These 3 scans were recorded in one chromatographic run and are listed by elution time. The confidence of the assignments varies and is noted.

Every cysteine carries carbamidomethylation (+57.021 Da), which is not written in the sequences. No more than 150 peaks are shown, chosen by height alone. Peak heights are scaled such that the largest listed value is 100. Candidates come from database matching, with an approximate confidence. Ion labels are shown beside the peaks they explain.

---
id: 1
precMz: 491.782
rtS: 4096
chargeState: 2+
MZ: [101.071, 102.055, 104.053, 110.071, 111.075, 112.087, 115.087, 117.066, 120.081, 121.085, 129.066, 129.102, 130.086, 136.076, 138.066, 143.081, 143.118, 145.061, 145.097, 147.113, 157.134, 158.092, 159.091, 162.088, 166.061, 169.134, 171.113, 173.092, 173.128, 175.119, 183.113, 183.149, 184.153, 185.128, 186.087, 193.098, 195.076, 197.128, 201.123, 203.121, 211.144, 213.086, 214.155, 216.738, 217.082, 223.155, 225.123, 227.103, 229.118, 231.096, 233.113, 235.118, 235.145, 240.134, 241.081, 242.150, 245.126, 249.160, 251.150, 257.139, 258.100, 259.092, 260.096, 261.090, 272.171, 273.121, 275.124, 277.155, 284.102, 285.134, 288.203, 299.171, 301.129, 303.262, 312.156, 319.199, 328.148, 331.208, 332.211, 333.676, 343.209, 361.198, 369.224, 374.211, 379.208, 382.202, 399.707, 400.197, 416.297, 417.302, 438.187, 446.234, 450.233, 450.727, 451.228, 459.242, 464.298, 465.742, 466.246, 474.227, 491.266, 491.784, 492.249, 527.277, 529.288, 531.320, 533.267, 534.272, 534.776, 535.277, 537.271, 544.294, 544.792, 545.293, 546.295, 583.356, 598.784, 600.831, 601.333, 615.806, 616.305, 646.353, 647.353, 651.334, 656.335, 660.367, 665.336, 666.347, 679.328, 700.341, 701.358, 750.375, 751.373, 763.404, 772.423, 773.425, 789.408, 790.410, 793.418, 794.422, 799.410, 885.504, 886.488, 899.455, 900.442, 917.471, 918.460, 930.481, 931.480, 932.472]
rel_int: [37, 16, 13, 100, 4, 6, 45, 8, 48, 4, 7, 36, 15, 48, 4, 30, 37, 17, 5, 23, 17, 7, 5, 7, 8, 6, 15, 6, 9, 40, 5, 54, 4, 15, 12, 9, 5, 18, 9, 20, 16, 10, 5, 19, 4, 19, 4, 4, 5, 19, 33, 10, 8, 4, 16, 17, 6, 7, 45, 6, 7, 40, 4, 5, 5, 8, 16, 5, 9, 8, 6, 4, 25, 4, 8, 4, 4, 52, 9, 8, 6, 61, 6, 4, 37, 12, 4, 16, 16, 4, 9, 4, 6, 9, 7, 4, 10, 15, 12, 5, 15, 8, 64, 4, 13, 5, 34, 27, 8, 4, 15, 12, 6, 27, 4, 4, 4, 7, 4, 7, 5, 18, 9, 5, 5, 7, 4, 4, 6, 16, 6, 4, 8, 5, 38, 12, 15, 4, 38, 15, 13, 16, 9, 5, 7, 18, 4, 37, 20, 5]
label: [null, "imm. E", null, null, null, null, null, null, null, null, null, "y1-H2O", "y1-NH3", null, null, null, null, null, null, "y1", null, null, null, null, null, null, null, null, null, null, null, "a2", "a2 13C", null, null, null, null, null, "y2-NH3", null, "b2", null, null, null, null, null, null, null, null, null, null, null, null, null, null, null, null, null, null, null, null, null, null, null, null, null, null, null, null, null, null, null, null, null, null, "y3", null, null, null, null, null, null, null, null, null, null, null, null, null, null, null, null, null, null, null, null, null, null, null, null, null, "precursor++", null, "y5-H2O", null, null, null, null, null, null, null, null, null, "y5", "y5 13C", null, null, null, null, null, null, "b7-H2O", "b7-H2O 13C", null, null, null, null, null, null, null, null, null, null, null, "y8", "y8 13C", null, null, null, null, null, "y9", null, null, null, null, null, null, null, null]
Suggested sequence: PLGGLPETAK (favoured)

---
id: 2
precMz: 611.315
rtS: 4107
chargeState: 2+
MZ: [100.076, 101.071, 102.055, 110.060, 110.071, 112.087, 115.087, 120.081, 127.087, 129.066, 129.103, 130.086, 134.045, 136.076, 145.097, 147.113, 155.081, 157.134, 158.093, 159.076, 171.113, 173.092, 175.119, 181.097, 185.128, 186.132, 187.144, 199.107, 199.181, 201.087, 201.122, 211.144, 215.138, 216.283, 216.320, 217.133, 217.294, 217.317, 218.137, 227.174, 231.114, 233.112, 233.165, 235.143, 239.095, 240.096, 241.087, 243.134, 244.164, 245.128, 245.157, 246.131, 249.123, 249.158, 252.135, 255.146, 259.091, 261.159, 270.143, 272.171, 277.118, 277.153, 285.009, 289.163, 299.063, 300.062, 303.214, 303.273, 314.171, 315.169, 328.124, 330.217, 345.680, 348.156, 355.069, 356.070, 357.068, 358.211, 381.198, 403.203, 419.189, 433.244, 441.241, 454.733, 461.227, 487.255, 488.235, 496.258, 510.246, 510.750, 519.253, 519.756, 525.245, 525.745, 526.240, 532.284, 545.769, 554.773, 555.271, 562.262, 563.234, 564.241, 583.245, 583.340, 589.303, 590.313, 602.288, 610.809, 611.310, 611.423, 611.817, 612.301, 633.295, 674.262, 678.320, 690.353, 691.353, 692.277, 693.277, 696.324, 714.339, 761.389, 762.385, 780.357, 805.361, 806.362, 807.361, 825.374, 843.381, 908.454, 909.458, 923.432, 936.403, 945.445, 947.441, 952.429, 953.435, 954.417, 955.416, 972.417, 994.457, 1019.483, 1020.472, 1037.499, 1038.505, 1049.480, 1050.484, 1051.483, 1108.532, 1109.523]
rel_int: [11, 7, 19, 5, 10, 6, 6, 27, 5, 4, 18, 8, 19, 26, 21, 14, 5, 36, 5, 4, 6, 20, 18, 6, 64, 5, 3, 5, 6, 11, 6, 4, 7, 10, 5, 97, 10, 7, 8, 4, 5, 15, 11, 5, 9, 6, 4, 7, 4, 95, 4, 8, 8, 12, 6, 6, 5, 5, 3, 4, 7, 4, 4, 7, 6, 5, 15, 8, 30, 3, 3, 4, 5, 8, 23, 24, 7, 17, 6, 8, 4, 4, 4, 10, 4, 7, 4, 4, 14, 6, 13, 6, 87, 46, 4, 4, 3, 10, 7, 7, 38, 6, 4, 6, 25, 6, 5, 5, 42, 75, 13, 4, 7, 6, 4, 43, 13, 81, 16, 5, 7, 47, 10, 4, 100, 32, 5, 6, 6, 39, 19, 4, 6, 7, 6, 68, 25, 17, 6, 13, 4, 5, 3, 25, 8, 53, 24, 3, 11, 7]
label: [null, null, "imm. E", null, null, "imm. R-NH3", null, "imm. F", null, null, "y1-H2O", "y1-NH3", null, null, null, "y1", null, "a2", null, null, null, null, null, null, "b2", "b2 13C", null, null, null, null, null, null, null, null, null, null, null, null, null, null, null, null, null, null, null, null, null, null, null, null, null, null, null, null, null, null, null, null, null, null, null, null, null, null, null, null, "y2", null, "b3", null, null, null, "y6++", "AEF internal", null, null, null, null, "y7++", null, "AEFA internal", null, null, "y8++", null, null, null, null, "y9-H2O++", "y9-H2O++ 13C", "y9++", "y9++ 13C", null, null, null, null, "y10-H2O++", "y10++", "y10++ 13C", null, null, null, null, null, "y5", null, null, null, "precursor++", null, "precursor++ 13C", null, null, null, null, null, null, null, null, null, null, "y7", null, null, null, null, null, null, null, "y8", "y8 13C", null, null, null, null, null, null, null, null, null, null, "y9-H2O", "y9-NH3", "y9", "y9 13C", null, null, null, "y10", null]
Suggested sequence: LAEFATGNDRK (secure)

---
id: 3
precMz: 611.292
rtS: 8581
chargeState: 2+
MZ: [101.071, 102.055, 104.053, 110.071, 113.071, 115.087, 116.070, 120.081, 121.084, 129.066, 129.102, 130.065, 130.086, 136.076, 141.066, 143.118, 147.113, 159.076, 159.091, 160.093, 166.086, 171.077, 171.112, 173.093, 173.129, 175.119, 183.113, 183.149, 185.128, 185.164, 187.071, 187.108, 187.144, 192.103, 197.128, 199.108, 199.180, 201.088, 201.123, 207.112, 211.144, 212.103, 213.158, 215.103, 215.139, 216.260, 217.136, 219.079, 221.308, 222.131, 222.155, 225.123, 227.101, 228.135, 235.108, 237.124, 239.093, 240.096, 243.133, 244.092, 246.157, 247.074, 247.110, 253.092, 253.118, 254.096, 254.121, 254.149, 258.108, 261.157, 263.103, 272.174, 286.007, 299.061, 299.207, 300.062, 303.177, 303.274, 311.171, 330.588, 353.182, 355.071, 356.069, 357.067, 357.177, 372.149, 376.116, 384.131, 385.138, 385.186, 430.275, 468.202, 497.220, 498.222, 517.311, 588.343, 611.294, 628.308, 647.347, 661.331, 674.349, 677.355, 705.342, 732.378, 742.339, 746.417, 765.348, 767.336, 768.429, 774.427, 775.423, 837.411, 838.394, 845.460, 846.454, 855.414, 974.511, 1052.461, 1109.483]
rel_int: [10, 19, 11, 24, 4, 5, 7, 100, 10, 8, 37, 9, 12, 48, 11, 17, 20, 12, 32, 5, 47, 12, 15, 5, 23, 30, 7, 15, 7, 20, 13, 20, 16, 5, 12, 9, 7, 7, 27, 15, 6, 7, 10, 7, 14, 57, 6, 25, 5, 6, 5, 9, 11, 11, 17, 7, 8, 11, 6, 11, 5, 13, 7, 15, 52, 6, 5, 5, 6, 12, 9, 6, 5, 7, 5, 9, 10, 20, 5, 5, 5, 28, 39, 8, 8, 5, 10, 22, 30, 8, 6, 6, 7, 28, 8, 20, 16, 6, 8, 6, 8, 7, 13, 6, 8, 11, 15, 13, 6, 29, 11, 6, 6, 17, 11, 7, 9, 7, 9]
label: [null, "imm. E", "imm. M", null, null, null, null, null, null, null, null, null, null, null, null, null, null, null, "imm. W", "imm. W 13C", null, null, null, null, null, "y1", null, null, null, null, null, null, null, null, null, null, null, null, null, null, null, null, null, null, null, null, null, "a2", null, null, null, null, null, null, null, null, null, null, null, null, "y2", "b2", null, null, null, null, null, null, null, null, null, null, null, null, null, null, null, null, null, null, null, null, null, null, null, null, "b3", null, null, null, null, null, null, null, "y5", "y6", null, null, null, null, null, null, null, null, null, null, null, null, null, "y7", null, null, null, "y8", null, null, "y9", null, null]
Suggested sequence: DMEAWAASLAR picked at isotope +1 (probable)

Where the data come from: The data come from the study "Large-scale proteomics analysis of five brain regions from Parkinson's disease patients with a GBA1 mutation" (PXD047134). Derived from Homo sapiens. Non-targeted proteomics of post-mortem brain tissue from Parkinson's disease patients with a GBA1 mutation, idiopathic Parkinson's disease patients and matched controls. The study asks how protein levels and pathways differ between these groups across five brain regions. Conditions of this sample: material: brain tissue; clinical group: control. The peptides result from digestion with trypsin. MS instrument: Q Exactive HF | fragmentation: HCD.